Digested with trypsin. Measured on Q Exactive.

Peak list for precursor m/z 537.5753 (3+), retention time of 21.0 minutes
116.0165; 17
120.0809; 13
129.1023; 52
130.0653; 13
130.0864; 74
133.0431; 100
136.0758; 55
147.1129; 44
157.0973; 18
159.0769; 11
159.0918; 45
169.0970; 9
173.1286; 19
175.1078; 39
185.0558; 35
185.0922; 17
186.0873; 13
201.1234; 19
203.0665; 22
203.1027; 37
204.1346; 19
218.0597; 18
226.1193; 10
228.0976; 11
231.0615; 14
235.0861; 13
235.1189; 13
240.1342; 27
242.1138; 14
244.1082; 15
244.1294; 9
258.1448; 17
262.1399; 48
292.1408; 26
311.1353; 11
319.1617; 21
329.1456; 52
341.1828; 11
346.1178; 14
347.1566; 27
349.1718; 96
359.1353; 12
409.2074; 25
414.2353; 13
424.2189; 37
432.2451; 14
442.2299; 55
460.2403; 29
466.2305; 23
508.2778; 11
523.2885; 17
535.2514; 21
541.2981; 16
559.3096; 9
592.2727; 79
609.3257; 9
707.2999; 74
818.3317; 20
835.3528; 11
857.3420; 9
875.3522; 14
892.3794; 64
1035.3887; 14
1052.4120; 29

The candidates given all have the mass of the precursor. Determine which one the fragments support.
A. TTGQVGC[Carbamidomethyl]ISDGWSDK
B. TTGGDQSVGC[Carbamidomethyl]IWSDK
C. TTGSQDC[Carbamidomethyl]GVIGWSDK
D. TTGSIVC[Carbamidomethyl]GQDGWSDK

Best fit: D
Ion matches (b and y): 7 for A, 5 for B, 7 for C and 13 for D.

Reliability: 0.99
Labelled peaks:
m/z 147.1129: y1 +K
m/z 262.1399: y2 +D
m/z 349.1718: y3 +S
m/z 535.2514: y4 +W
m/z 592.2727: y5 +G
m/z 707.2999: y6 +D
m/z 835.3528: y7 +Q
m/z 892.3794: y8 +G
m/z 1052.4120: y9 +C[Carbamidomethyl]
m/z 203.1027: b2 +TT
m/z 347.1566: b4 +GS
m/z 460.2403: b5 +I
m/z 559.3096: b6 +V
m/z 129.1023: y1-H2O
m/z 130.0864: y1-NH3
m/z 244.1294: y2-H2O
m/z 818.3317: y7-NH3
m/z 875.3522: y8-NH3
m/z 1035.3887: y9-NH3
m/z 185.0922: b2-H2O
m/z 242.1138: b3-H2O
m/z 329.1456: b4-H2O
m/z 442.2299: b5-H2O
m/z 541.2981: b6-H2O
m/z 175.1078: a2
m/z 319.1617: a4
m/z 432.2451: a5
m/z 159.0769: internal-TG
m/z 173.1286: internal-SI-CO
m/z 185.0558: internal-SD-H2O
m/z 186.0873: internal-GQ
m/z 201.1234: internal-SI
m/z 203.0665: internal-SD
m/z 218.0597: internal-C[Carbamidomethyl]G
m/z 240.1342: internal-GSI-H2O
m/z 244.1082: internal-GW
m/z 258.1448: internal-GSI
m/z 346.1178: internal-C[Carbamidomethyl]GQ
m/z 359.1353: internal-DGW
m/z 133.0431: immonium C(cam)
m/z 159.0918: immonium W